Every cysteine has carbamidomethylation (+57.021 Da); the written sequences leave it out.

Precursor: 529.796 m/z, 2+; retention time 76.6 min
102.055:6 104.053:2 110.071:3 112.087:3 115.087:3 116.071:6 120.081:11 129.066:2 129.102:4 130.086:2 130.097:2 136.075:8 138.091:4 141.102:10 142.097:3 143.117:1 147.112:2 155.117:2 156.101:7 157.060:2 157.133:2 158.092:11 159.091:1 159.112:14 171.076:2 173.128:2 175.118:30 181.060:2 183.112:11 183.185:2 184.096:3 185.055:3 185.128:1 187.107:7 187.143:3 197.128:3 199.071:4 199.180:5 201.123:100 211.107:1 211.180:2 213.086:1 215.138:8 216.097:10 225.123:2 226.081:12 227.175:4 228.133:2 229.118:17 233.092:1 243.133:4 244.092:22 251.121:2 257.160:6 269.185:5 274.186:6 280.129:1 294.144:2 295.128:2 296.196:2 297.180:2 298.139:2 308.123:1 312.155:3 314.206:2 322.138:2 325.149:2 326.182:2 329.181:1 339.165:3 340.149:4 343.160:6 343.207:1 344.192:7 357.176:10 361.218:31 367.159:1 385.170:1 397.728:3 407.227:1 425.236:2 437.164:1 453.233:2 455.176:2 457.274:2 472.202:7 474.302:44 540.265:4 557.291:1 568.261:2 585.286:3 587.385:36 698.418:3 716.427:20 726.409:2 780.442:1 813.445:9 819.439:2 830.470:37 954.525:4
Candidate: DLNELISVR
How sure: 0.99
Modified residues: none; Intensity explained: 74%; Bonds covered: 7 of 8; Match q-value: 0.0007; Measured neutral mass: 1057.577 Da; Order not fixed by the main ion series: D1-L2
What each peak is: [(175.118, "y1"), (274.186, "y2"), (361.218, "y3"), (474.302, "y4"), (587.385, "y5"), (716.427, "y6"), (830.470, "y7"), (229.118, "b2"), (343.160, "b3"), (472.202, "b4"), (585.286, "b5"), (158.092, "y1-NH3"), (257.160, "y2-NH3"), (343.207, "y3-H2O"), (344.192, "y3-NH3"), (457.274, "y4-NH3"), (698.418, "y6-H2O"), (813.445, "y7-NH3"), (407.227, "y7-NH3++"), (211.107, "b2-H2O"), (325.149, "b3-H2O"), (455.176, "b4-NH3"), (568.261, "b5-NH3"), (201.123, "a2"), (557.291, "a5"), (159.112, "int SV-CO"), (187.107, "int SV"), (199.180, "int LI-CO"), (215.138, "int EL-CO"), (216.097, "int NE-CO"), (225.123, "int EL-H2O"), (226.081, "int NE-H2O"), (227.175, "int LI"), (228.133, "int LN"), (243.133, "int EL"), (244.092, "int NE"), (296.196, "int LIS-H2O"), (314.206, "int LIS"), (339.165, "int LNE-H2O"), (357.176, "int LNE"), (102.055, "imm(E)"), (112.087, "imm(R-NH3)")]

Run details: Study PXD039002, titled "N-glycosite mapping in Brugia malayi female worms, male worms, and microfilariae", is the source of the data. Material from Brugia malayi was analysed. The peptides result from digestion with trypsin. Fragment spectra were generated by HCD and measured on Q Exactive.